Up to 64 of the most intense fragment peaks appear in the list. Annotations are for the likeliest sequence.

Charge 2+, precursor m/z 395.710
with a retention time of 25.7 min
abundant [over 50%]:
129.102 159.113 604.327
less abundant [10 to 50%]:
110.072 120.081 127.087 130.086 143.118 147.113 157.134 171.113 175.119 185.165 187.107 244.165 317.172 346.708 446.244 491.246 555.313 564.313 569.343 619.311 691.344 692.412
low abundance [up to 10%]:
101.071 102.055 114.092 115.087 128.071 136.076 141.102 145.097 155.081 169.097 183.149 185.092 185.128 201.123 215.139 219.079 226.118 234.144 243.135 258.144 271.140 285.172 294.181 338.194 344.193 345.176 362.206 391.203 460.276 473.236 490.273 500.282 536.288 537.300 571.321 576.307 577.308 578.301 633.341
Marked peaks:
m/z 129.102: y1-H2O
m/z 159.113: a2
m/z 147.113: y1
m/z 187.107: b2
m/z 130.086: y1-NH3
m/z 691.344: y7
m/z 446.244: y4
m/z 345.176: b4
m/z 169.097: b2-H2O
Potential peptides:
- VSSAPAMK | high, 90%
Explained intensity: 33%; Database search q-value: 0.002; From protein: Synaptopodin-2 (Synpo2, Q91YE8); Residues: 989-996; Organism: Mus musculus; Neutral mass: 789.405 Da

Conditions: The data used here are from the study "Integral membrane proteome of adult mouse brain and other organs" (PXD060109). Source organism: Mus musculus. Recorded for this sample: genotype: wild type; material: bladder; extract: integral membrane fraction (carbonate-extracted); time: adult. Digestion of the proteins employed trypsin.